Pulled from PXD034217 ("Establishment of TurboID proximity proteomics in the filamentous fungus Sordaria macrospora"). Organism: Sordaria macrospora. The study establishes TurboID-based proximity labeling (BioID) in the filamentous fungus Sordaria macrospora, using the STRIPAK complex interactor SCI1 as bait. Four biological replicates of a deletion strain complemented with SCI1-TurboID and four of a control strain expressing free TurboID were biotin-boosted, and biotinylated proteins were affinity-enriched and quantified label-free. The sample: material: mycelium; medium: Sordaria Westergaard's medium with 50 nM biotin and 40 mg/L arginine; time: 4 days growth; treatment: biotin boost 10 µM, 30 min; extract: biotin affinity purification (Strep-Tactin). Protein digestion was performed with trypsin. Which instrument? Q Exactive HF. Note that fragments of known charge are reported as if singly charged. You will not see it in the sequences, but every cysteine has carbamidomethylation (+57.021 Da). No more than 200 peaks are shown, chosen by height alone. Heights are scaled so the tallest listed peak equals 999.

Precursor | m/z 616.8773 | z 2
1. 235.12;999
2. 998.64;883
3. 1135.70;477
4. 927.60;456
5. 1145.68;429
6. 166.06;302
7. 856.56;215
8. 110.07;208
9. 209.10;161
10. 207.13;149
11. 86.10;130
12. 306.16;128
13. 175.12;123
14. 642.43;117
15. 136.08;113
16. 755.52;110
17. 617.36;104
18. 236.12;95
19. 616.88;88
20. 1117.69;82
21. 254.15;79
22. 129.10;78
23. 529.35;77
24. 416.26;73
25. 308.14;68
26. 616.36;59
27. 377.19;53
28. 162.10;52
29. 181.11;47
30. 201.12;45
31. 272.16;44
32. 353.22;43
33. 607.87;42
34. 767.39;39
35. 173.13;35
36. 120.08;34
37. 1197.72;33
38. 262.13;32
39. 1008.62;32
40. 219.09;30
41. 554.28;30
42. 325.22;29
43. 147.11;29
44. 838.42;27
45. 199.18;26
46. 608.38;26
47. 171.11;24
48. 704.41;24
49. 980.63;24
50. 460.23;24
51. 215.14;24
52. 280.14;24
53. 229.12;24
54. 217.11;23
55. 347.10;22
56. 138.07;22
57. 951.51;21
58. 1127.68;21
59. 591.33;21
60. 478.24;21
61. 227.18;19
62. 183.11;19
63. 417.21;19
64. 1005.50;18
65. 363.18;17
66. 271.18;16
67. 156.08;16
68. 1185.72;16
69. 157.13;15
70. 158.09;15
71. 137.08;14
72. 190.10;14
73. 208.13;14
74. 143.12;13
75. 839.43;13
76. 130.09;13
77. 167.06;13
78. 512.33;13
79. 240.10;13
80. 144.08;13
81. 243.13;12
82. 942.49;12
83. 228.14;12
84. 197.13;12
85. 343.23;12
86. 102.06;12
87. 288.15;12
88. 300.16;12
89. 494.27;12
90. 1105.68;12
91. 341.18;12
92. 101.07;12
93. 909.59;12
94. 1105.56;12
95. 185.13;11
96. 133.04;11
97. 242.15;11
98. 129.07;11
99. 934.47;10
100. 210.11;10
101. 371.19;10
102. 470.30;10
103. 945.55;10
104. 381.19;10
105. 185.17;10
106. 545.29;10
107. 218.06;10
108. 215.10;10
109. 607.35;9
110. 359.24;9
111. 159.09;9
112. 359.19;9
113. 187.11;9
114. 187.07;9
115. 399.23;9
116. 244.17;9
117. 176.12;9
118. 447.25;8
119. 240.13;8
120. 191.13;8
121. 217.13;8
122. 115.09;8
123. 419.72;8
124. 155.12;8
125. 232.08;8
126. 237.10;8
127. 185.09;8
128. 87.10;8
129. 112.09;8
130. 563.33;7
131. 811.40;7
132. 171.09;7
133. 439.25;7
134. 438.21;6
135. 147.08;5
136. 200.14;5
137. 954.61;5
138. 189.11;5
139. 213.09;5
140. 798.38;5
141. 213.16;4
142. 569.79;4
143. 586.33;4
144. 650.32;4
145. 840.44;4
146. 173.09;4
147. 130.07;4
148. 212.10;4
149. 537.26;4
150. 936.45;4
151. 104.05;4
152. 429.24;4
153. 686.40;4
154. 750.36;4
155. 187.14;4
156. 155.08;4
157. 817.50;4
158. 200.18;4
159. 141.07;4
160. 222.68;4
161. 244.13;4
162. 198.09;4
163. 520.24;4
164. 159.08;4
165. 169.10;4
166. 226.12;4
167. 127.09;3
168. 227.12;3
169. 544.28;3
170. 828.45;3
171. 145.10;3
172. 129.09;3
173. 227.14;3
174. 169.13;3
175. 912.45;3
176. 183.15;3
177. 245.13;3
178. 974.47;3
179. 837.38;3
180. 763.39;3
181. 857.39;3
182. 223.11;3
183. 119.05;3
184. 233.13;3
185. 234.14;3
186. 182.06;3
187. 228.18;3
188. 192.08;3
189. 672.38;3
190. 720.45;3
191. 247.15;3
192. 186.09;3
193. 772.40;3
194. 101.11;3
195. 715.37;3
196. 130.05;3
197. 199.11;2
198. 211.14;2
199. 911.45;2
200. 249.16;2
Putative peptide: PHAATLLIGAIR
Certainty: high, 99%
Modifications: none; Elemental formula: C56H97N17O14; Theoretical neutral mass: 1231.7401 Da; Explained intensity: 67%; Bond coverage: 11 of 11; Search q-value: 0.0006; Protein match: Pyruvate carboxylase (SMACR_05967, A0A8S8ZUM7); Protein's organism: Sordaria macrospora; Measured neutral mass: 1231.740 Da
Labelled peaks:
ion	m/z
b2	235.12
y10	998.64
y11	1135.70
y9	927.60
y8	856.56
immonium H	110.07
internal HA	209.10
a2	207.13
immonium L/I	86.10
b3	306.16
y1	175.12
y6	642.43
y7	755.52
b2 M+1	236.12
precursor^2	616.88
y11-H2O	1117.69
y5	529.35
y4	416.26
b4	377.19
internal HA-CO	181.11
precursor-H2O^2	607.87
internal LL-CO	199.18
precursor-H2O^2 M+1	608.38
internal IG	171.11
b7	704.41
y10-H2O	980.63
b5-H2O	460.23
internal TL	215.14
internal HAA	280.14
b2-H2O	217.11
b6	591.33
b5	478.24
internal LL	227.18
y2-NH3	271.18
internal AI-CO	157.13
y1-NH3	158.09
a2 M+1	208.13
internal IG-CO	143.12
y5-NH3	512.33
internal TL-H2O	197.13
b3-H2O	288.15
internal GA-CO	101.07
y9-H2O	909.59
internal AI	185.13
internal IGA	242.15
internal GA	129.07
internal HA M+1	210.11
b10	945.55
internal HAAT	381.19
y3	359.24
y4-NH3	399.23
y1 M+1	176.12
immonium L/I M+1	87.10
immonium R-NH3	112.09
a6	563.33
internal AT	173.09
b7-H2O	686.40
internal TL-CO	187.14
internal AT-H2O	155.08
b8	817.50
internal LL-CO M+1	200.18
internal AT-CO	145.10
internal LL M+1	228.18